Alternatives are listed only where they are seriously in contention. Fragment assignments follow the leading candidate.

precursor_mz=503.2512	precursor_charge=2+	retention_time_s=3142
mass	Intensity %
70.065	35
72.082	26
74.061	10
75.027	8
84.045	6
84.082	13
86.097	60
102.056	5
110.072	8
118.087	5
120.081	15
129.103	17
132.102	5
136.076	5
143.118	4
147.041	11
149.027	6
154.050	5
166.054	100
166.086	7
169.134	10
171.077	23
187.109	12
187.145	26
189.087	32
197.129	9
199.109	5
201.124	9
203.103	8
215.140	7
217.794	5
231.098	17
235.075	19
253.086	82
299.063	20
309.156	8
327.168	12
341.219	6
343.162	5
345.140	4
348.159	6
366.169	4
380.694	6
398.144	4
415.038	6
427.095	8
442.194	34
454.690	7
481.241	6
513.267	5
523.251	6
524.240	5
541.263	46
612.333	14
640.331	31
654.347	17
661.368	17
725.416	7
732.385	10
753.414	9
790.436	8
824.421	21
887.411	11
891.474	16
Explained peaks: y1+ +M[Oxidation] = 166.05, y2+ +S = 253.09, y3+ +L = 366.17, b2+ +VP = 197.13, b5+ +TQD = 541.26, b6+ +V = 640.33, b7+ +L = 753.41, y1-CH4SO+ = 102.06, y2-CH4SO+ = 189.09, y2-H2O+ = 235.08, y3-H2O+ = 348.16, b5-H2O+ = 523.25, b5-NH3+ = 524.24, a2+ = 169.13, a5+ = 513.27, a6+ = 612.33, a7+ = 725.42, internal PT = 199.11, internal LS = 201.12, internal PTQ-H2O = 309.16, internal PTQ = 327.17, internal QDV = 343.16, internal TQD = 345.14, internal PTQD = 442.19, internal PTQDVL = 654.35, imm(P) = 70.07, imm(V) = 72.08, imm(T) = 74.06, imm(Q-NH3) = 84.05, imm(L/I) = 86.10
Best candidate: VPTQDVLSM[Oxidation]
Match probability: 99%
Modifications: oxidation on M9 | Formula: C42H72N10O16S | Backbone bonds with an ion: 5 of 8 | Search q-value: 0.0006 | Species: Homo sapiens | Neutral mass: 1004.488 Da

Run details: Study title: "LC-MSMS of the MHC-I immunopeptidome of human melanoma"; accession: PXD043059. Taxonomy: Homo sapiens. The sample: extract: MHC class I immunoprecipitated peptides. Digestion enzyme: none used. The mass spectrometer was orbitrap.